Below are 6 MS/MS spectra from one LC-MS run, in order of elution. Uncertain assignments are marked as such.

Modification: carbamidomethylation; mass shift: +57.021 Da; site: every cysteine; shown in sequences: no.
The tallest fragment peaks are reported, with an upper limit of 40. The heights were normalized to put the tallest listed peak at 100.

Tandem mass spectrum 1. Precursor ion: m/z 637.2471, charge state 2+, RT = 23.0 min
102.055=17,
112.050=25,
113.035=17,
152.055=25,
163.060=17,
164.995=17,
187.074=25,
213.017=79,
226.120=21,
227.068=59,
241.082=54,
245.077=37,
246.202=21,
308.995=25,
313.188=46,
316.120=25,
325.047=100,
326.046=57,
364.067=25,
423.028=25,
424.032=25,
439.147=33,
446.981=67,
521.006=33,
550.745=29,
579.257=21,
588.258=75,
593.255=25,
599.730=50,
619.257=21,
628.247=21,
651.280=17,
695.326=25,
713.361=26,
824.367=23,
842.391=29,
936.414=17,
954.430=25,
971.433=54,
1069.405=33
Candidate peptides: no confident match

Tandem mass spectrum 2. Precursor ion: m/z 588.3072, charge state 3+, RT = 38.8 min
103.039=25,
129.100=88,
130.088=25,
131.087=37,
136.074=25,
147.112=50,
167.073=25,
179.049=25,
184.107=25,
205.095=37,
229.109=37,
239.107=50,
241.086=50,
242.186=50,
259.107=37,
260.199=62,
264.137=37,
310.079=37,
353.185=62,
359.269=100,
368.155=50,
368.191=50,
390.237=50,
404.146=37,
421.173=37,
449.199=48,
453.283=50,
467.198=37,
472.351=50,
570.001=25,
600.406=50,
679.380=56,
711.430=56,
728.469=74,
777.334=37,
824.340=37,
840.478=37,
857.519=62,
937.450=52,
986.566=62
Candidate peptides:
#1 LKQT(ph)PEEEQQLVIK, 0.99
Modified residues: phosphorylation on T4 | Backbone bonds with an ion: 9 of 13 | Protein: UBP1-associated protein 2A (UBA2A, Q9LES2)
Fragment annotation: 130.088 (y1-NH3), 147.112 (y1), 242.186 (b2), 260.199 (y2), 310.079 (int QT(ph)), 359.269 (y3), 453.283 (b4-H3PO4), 472.351 (y4), 600.406 (y5), 679.380 (b6-H3PO4), 711.430 (y6-NH3), 728.469 (y6), 840.478 (y7-NH3), 857.519 (y7), 937.450 (b8-H3PO4), 986.566 (y8)

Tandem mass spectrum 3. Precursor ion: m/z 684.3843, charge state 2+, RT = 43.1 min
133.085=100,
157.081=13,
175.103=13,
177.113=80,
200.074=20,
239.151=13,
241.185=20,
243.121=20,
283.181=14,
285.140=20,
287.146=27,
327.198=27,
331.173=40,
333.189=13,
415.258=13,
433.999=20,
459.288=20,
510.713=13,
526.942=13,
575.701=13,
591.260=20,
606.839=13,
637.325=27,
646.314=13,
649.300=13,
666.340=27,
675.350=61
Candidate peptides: no peptide assigned

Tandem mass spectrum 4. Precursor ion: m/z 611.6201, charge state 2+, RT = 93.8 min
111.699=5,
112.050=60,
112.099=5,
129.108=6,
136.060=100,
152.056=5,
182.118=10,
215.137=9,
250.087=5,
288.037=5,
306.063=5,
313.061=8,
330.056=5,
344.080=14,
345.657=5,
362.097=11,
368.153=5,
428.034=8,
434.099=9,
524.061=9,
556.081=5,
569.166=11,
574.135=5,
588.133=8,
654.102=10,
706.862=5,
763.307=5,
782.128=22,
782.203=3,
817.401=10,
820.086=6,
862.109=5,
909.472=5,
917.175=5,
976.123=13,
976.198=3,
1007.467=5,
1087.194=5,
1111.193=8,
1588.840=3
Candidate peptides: unidentified

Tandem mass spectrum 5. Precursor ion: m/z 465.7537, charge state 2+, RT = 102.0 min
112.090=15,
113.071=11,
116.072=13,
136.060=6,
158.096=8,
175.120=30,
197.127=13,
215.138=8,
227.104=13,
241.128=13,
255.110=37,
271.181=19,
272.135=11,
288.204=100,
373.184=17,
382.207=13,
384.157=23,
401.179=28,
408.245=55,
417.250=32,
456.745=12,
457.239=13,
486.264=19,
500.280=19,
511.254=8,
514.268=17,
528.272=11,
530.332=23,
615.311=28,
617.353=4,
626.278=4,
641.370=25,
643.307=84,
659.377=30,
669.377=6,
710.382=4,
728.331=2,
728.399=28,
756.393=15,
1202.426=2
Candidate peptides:
#1 DREIELR, 0.99
Modified residues: none | Backbone bonds with an ion: 6 of 6
Fragment annotation: 175.120 (y1), 255.110 (b2-NH3), 271.181 (y2-NH3), 272.135 (b2), 288.204 (y2), 373.184 (a3), 384.157 (b3-NH3), 401.179 (b3), 408.245 (y6++), 417.250 (y3), 456.745 (precursor-H2O++), 457.239 (precursor-NH3++), 514.268 (b4), 530.332 (y4), 615.311 (a5), 626.278 (b5-NH3), 641.370 (y5-H2O), 643.307 (b5), 659.377 (y5), 728.399 (a6), 756.393 (b6)

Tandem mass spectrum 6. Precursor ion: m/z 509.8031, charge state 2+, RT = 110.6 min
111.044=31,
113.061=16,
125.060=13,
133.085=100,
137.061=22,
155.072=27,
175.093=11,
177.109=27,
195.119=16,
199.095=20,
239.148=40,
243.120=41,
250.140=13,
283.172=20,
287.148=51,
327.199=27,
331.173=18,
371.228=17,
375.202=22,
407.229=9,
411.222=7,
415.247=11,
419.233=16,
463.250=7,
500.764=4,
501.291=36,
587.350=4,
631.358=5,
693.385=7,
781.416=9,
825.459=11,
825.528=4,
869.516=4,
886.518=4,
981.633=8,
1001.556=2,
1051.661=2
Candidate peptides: no confident match

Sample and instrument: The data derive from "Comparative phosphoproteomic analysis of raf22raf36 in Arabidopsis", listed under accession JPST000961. Sample species: Arabidopsis thaliana. Phosphopeptide-enriched protein digests from Arabidopsis plants analysed by LC-MS/MS on a TripleTOF 5600. Protease: trypsin. MS/MS acquired on TripleTOF 5600.